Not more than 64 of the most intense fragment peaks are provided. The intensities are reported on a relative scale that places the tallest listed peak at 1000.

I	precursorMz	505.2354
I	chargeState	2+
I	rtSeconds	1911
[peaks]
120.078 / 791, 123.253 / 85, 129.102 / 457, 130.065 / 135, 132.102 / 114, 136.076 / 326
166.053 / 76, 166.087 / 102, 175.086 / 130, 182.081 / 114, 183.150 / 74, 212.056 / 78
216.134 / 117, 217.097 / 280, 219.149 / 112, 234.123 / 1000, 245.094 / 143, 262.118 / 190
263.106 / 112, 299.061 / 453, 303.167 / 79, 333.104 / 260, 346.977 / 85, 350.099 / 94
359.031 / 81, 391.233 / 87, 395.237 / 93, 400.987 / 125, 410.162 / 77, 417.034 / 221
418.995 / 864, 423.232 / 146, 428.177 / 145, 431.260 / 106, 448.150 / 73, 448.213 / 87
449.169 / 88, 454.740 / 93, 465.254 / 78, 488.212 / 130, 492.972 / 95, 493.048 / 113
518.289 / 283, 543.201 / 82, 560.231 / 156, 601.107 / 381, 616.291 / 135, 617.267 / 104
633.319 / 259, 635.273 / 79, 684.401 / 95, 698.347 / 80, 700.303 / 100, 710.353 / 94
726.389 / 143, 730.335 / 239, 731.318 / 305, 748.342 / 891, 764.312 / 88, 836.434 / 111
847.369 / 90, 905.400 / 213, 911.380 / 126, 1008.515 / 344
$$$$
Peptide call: NFDDSKNGL [0.99]
Molecular formula: C42H64N12O17; Precursor error: +5.0 ppm; Share of listed intensity explained: 32%; Cleavages seen: 7 of 8; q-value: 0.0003; Protein: Switch-associated protein 70 (SWAP70, Q9UH65); Residues whose order the peaks leave open: N7-G8
Marked peaks:
132.10,y1+
216.13,y4++
234.12,a2+
245.09,b2-NH3+
262.12,b2+
303.17,y3+
431.26,y4+
448.21,y8++
518.29,y5+
616.29,y6-NH3+
633.32,y6+
730.34,y7-H2O+
731.32,y7-NH3+
748.34,y7+

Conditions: Sample organism: Homo sapiens. Recorded for this sample: strain: C1R.B*35:01; material: B-lymphoblastoid cells; genotype: transfected with HLA-B*35:01; treatment: uninfected; extract: HLA class I peptides immunopurified with W6/32 antibody; fraction: pool 1. The peptides were measured without protease digestion. The experiment used Q Exactive as its mass spectrometer.